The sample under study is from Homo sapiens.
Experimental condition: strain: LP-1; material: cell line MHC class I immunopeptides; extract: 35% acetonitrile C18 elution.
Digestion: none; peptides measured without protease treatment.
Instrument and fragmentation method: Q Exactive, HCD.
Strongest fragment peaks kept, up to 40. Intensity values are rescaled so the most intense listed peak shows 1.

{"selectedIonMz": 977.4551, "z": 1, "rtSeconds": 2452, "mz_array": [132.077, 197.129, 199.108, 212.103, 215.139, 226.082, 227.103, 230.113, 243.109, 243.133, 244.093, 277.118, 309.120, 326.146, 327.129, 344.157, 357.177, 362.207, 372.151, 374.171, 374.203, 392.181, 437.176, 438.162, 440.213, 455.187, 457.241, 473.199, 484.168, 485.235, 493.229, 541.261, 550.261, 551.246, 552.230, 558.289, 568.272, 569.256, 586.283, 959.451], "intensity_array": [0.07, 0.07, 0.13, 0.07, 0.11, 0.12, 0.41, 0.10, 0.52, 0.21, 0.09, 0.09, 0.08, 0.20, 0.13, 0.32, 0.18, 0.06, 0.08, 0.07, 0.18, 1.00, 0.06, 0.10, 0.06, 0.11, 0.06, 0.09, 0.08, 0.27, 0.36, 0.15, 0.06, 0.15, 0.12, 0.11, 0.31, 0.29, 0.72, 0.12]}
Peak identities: y(3) +PEF = 392.181; y(4) +T = 493.229; b(2) +LE = 243.133; b(3) +N = 357.177; b(4) +Q = 485.235; b(5) +T = 586.283; y(2)-18 = 277.118; y(3)-18 = 374.171; b(5)-18 = 568.272; b(5)-17 = 569.256; a(2) = 215.139; a(4) = 457.241; a(5) = 558.289; prec-18 = 959.451; internal-TP = 199.108; internal-QT-18 = 212.103; internal-EN-18 = 226.082; internal-PE = 227.103; internal-QT = 230.113; internal-NQ = 243.109; internal-EN = 244.093; internal-NQT-18 = 326.146; internal-NQT = 344.157; internal-ENQ = 372.151; internal-ENQT = 473.199
Candidates:
* LENQTPEF - almost certain
PTMs: none
Formula: C43H64N10O16
Calculated mass: 976.4502 Da
Cleavages seen: 4 of 7
Protein: Fatty acid synthase (FASN, P49327)
Measured neutral mass: 976.448 Da
Order taken from the database: L1-E2, P6-F8